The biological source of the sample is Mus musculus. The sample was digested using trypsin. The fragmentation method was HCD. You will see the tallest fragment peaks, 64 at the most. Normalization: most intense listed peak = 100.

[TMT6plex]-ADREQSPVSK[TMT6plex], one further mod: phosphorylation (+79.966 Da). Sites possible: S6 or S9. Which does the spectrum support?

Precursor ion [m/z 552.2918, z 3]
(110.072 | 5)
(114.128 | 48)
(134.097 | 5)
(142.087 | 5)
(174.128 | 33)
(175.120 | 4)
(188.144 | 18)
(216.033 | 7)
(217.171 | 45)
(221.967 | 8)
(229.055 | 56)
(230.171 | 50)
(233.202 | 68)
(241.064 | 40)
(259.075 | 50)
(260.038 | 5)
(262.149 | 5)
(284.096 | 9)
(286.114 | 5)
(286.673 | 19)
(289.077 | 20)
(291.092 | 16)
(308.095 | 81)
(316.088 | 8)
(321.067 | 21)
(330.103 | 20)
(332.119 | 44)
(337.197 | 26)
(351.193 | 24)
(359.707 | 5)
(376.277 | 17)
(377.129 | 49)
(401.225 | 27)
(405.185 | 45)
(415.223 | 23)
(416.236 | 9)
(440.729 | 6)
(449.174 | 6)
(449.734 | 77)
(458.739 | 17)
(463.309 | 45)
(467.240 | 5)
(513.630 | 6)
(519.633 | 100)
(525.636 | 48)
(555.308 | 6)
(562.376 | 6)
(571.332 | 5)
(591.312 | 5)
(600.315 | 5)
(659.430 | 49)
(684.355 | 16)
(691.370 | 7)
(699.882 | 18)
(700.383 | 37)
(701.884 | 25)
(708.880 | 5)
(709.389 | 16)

The modification is located at S6, i.e. [TMT6plex]-ADREQS[Phospho]PVSK[TMT6plex]. The ion evidence from y2 at 463.309, y3 at 562.376 and y4 at 659.430 matches a modified S6 and not a modification on S9.

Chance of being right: 99%
Fragment ions:
376.28 → y1
463.31 → y2
562.38 → y3
659.43 → y4
416.24 → b2
286.67 → b3^2
351.19 → b4^2
415.22 → b5^2
571.33 → y8-H3PO4^2
555.31 → b3-NH3
684.36 → b4-NH3
449.73 → b6-H3PO4^2
591.31 → b9-H3PO4^2
519.63 → parent-H3PO4^3
230.17 → intact tag